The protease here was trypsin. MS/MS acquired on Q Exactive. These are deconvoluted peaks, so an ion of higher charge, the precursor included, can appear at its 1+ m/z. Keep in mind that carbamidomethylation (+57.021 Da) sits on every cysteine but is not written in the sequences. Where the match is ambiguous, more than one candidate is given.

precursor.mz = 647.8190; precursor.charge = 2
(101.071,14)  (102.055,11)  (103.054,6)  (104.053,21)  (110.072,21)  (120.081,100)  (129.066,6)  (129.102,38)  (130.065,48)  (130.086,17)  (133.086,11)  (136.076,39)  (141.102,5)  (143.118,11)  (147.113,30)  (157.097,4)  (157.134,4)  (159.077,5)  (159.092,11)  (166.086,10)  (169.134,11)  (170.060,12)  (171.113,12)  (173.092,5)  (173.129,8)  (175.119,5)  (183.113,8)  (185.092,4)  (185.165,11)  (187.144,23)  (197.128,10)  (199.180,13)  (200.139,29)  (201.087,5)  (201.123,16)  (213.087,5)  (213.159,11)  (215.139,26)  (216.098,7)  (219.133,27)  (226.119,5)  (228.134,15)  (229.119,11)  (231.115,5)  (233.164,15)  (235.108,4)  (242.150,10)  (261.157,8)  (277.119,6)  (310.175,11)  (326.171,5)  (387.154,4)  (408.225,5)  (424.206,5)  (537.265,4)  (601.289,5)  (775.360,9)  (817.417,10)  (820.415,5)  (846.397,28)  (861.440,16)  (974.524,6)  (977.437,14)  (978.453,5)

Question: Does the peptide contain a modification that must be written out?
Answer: No, none.

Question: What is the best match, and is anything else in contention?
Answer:
* IGAEEFQAMVLS	0.99

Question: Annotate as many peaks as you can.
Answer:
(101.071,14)[Imm-Q]  (102.055,11)[Imm-E]  (103.054,6)[unknown]  (104.053,21)[Imm-M]  (110.072,21)[unknown]  (120.081,100)[Imm-F]  (129.066,6)[unknown]  (129.102,38)[unknown]  (130.065,48)[unknown]  (130.086,17)[unknown]  (133.086,11)[unknown]  (136.076,39)[unknown]  (141.102,5)[unknown]  (143.118,11)[a2]  (147.113,30)[unknown]  (157.097,4)[unknown]  (157.134,4)[unknown]  (159.077,5)[unknown]  (159.092,11)[unknown]  (166.086,10)[unknown]  (169.134,11)[unknown]  (170.060,12)[unknown]  (171.113,12)[b2]  (173.092,5)[unknown]  (173.129,8)[unknown]  (175.119,5)[unknown]  (183.113,8)[unknown]  (185.092,4)[unknown]  (185.165,11)[unknown]  (187.144,23)[unknown]  (197.128,10)[unknown]  (199.180,13)[unknown]  (200.139,29)[unknown]  (201.087,5)[unknown]  (201.123,16)[y2-H2O]  (213.087,5)[unknown]  (213.159,11)[unknown]  (215.139,26)[unknown]  (216.098,7)[unknown]  (219.133,27)[y2]  (226.119,5)[unknown]  (228.134,15)[unknown]  (229.119,11)[unknown]  (231.115,5)[unknown]  (233.164,15)[unknown]  (235.108,4)[unknown]  (242.150,10)[b3]  (261.157,8)[unknown]  (277.119,6)[unknown]  (310.175,11)[unknown]  (326.171,5)[unknown]  (387.154,4)[unknown]  (408.225,5)[unknown]  (424.206,5)[unknown]  (537.265,4)[unknown]  (601.289,5)[unknown]  (775.360,9)[b7]  (817.417,10)[unknown]  (820.415,5)[unknown]  (846.397,28)[b8]  (861.440,16)[unknown]  (974.524,6)[unknown]  (977.437,14)[b9]  (978.453,5)[unknown]

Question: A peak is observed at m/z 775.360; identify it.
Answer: m/z 775.360 = b7; the first 7 residues (IGAEEFQ), charge 1+.

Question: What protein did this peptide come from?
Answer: Parvalbumin (pvalb8, Q5U3P2), residues 98 to 109.

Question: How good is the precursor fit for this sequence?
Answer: We calculate m/z 647.8210, so the error is -3.1 ppm.